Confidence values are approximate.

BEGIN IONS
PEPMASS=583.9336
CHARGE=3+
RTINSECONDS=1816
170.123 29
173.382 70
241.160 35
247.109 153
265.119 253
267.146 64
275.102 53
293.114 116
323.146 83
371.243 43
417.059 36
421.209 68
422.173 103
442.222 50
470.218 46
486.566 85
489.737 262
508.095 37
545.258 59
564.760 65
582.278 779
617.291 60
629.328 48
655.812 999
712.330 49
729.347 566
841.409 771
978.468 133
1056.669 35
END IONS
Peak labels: 371.243 (y3), 629.328 (y5), 841.409 (y7), 421.209 (y7 2+), 978.468 (y8), 489.737 (y8 2+), 582.278 (y10 2+), 655.812 (y11 2+), 729.347 (y12 2+), 486.566 (y12 3+), 293.114 (b2), 545.258 (y9-NH3 2+), 275.102 (b2-H2O), 422.173 (b3-H2O), 265.119 (a2), 323.146 (internal GQH), 470.218 (internal FGQH)
Likeliest peptide: EYFFGQHPDEEVPR
Confidence: high
Modified residues: none | Chemical formula: C80H108N20O25 | Monoisotopic mass: 1748.7794 Da | Error: -0.3 ppm | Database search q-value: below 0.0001 | Source protein: VWA domain containing CoxE-like protein (FEAC_06360, A0A0D8FYM2) | Location: 68-81 | Measured neutral mass: 1748.779 Da

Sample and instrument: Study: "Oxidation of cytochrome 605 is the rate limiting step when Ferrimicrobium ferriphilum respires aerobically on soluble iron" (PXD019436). Derived from Ferrimicrobium acidiphilum DSM 19497. Sample details: strain: DSM 19497; material: cells. The protease used was trypsin. Fragmentation by HCD; spectra measured on Orbitrap Fusion.